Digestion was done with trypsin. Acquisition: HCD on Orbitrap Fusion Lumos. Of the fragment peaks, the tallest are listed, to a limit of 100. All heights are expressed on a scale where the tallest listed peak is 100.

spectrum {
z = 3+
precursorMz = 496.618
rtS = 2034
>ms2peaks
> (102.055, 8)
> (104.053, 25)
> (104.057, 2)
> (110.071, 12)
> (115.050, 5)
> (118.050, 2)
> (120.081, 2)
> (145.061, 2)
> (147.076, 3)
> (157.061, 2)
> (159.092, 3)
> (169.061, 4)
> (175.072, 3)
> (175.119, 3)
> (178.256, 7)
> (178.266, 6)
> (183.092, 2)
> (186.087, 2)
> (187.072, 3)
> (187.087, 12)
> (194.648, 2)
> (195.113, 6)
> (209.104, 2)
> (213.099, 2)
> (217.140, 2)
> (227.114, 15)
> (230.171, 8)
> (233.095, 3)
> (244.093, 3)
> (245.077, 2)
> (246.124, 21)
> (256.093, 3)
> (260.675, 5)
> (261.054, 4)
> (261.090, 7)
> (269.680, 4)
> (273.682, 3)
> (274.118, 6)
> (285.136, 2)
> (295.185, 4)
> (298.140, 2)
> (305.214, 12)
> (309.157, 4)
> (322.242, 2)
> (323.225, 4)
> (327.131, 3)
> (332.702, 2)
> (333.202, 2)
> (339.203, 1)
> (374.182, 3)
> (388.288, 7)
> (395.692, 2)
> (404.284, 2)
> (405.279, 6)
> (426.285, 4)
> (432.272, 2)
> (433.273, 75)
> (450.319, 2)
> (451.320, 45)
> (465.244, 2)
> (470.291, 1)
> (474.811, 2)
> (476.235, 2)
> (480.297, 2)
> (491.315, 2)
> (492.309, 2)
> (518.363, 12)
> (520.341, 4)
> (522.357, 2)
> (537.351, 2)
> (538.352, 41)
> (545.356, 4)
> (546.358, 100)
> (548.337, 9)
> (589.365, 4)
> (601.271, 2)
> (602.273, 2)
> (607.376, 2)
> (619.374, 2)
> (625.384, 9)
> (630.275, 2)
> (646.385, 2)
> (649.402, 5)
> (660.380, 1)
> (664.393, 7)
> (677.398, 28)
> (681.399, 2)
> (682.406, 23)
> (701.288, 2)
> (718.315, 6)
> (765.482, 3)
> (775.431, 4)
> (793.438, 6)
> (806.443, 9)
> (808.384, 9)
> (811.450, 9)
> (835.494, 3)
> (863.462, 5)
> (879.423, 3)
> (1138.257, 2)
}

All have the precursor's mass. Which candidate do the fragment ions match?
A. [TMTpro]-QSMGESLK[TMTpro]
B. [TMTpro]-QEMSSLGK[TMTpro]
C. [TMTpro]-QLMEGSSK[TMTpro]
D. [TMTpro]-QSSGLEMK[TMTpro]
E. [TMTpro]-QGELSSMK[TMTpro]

C; [TMTpro]-QLMEGSSK[TMTpro].

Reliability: 99%
Identified fragments: 451.32 (y1) | 538.35 (y2) | 269.68 (y2++) | 625.38 (y3) | 682.41 (y4) | 811.45 (y5) | 433.27 (b1) | 546.36 (b2) | 677.40 (b3) | 806.44 (b4) | 863.46 (b5) | 520.34 (y2-H2O) | 260.68 (y2-H2O++) | 607.38 (y3-H2O) | 664.39 (y4-H2O) | 332.70 (y4-H2O++) | 793.44 (y5-H2O) | 405.28 (a1) | 518.36 (a2) | 649.40 (a3) | 145.06 (int. GS) | 147.08 (int. SS-CO) | 157.06 (int. SS-H2O) | 169.06 (int. EG-H2O) | 175.07 (int. SS) | 187.07 (int. EG) | 233.10 (int. ME-CO) | 261.09 (int. ME) | 102.06 (immonium E) | 104.05 (immonium M) | 305.21 (cleaved tag)